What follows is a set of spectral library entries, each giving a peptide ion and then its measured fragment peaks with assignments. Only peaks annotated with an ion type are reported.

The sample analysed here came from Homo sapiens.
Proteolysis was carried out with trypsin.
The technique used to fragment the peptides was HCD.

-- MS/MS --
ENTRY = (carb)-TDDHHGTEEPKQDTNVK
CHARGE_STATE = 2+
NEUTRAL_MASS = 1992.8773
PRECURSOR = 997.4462
m/z RA Annotation
1533.612 96 b13
1516.602 46 b13-17
1482.724 205 y13
1345.660 419 y12
1328.632 49 y12-17
1327.643 43 y12-18
1288.641 89 y11
1187.590 41 y10
1065.389 285 b9
1058.550 108 y9
1047.379 42 b9-18
988.938 999 parent-17^2
988.443 366 parent-18^2
936.349 61 b8
929.505 426 y8
924.392 142 b16^2
915.881 102 b16-17^2
915.390 46 b16-18^2
874.859 51 b15^2
867.905 174 y15^2
866.345 41 b15-17^2
859.391 52 y15-17^2
810.392 466 y14^2
741.864 211 y13^2
706.254 52 b6
704.358 89 y6
686.347 44 y6-18
649.232 197 b5
621.235 75 a5
576.298 121 y5
512.174 206 b4
484.180 66 a4
461.272 308 y4
360.224 56 y3
275.125 78 internal HH
P(correct): 0.99

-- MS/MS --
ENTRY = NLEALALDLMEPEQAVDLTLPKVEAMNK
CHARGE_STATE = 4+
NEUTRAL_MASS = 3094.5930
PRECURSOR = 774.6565
m/z RA Annotation
1358.738 356 y12
1243.714 201 y11
1130.622 332 y10
1029.582 243 y9
953.533 216 b9
942.504 554 y17^2 13C
942.004 429 y17^2
936.506 119 b9-17
933.499 129 y17-17^2
916.493 999 y8
899.477 132 y8-17
840.447 565 b8
823.420 148 b8-17
820.447 147 y15-17^2
725.422 190 b7
708.395 128 b7-17
691.344 147 y6
656.343 219 internal PKVEAM
628.339 130 y17^3
612.337 420 b6
595.308 225 b6-17
592.275 184 y5
541.300 329 b5
525.266 223 internal PEQAV
463.234 184 y4
428.212 348 b4
357.178 270 b3
355.161 528 internal PEQ
314.174 150 internal LEA
300.156 214 internal ALD
299.173 123 internal QAV
261.156 254 y2
261.091 255 internal ME
258.109 141 internal EQ
244.130 125 y2-17
240.098 119 internal EQ-18
229.118 239 internal LD
228.135 519 b2
227.103 326 internal EP
P(correct): 0.99

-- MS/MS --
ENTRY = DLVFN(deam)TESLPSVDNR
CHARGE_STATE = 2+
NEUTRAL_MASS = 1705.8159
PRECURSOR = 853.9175
m/z RA Annotation
1379.648 192 y12
1232.572 319 y11
1016.502 323 y9
887.458 254 y8
800.430 156 y7
690.325 152 y12^2
687.342 999 y6
404.189 109 y3
328.187 343 b3
289.162 291 y2
229.118 586 b2
201.123 322 a2
175.119 88 y1
120.081 188 imm F
P(correct): 0.99